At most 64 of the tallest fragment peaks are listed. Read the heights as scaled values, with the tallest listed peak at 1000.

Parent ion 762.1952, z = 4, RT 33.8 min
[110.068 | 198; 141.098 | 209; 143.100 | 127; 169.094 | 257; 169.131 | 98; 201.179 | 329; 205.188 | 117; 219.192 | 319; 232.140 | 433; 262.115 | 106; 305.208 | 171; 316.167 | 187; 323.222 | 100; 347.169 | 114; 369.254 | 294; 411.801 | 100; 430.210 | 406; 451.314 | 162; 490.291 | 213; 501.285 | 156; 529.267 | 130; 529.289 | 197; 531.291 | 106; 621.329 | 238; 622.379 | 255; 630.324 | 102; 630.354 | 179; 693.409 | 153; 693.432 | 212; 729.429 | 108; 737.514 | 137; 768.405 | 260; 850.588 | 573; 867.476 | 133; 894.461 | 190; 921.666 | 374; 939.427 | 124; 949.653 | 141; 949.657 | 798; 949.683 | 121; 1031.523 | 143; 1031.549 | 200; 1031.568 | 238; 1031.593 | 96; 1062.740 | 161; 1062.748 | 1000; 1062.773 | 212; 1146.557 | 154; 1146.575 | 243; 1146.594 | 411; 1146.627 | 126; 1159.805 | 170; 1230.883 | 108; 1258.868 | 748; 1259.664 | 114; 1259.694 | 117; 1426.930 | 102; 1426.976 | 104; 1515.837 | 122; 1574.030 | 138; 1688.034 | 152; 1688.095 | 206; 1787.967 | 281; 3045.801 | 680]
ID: [iTRAQ8plex]-K[iTRAQ8plex]LVLPVPAFNVIN[Deamidated]GGSHAGNK[iTRAQ8plex] 99%
Formula: C118[13C]21H229N36[15N]3O36 | Calculated mass: 3044.7903 Da | Error: -12.7 ppm | Explained intensity: 52% | Neutral mass: 3044.752 Da | Stretches of unproven order: P7-A8, G14-H17, G19-N20
Peaks accounted for: b4 (1062.748) | b3 (949.657) | b6 (1258.868) | precursor (3045.801) | b2 (850.588) | a3 (921.666) | b1++ (369.254) | y15 (1787.967) | y3 (622.379) | y9 (1146.575) | y10-H2O++ (621.329) | b10 (1688.095) | y8 (1031.549) | y15++ (894.461) | int(PAF) (316.167) | b5 (1159.805) | y1 (451.314) | y4 (693.409) | b9 (1574.030) | b1 (737.514) | y20-NH3++ (1146.627) | y10 (1259.664) | int(FN) (262.115) | b8 (1426.976) | y10++ (630.324)

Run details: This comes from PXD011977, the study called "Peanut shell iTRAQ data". Source species: Arachis hypogaea. Sample details: run type: fraction series; material: shell; extract: high-pH reversed-phase peptide fraction; itraq channels: mixed treatment conditions. Digest: trypsin. What were the spectra measured on? TripleTOF 5600.